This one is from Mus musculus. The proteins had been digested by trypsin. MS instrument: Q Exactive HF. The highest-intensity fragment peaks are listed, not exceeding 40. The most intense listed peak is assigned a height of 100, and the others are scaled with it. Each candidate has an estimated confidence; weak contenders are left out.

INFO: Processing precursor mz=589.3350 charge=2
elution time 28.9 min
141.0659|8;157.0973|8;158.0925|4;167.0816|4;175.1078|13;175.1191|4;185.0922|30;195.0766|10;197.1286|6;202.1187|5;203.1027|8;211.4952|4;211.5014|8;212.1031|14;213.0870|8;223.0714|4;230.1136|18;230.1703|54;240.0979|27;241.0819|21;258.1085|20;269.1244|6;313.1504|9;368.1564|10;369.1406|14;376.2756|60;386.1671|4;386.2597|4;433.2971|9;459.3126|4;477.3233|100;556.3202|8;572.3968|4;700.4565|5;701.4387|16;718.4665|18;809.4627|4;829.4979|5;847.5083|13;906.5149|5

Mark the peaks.
175.1078 a_2, 185.0922 b_2-H2O, 202.1187 int. TQ-CO, 203.1027 b_2, 212.1031 int. TQ-H2O, 230.1136 int. TQ, 230.1703 intact tag, 240.0979 int. QE-H2O, 258.1085 int. QE, 313.1504 b_3-H2O, 368.1564 int. QEQ-H2O, 376.2756 y_1, 386.1671 int. QEQ, 459.3126 y_2-H2O, 477.3233 y_2, 572.3968 y_3-H2O, 700.4565 y_4-H2O, 701.4387 y_4-NH3, 718.4665 y_4, 829.4979 y_5-H2O, 847.5083 y_5

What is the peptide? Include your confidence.
TTQEQLTK[+229.1629]
Est. probability: 99%
Next best: none close

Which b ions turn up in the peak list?
b2.

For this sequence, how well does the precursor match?
Computed m/z 589.3349, giving +0.1 ppm error.

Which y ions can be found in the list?
y1, y2, y4 and y5.

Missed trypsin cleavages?
The peptide contains none.